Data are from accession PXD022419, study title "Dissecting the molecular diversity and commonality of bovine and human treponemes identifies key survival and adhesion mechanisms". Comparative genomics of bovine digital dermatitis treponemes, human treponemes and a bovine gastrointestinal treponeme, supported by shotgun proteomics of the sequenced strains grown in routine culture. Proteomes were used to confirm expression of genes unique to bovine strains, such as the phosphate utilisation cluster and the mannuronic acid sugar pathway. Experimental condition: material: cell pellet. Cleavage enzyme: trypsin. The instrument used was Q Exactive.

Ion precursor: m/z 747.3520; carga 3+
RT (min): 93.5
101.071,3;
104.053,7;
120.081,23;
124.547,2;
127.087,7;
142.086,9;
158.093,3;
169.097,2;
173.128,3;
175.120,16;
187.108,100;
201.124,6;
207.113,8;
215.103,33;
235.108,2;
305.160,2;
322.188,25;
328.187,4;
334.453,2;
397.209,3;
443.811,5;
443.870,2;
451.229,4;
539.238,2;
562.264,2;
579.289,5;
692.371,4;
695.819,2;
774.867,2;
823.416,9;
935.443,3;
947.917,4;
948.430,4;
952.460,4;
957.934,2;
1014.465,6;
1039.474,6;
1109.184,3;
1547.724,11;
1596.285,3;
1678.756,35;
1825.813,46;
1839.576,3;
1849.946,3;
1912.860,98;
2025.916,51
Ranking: unidentified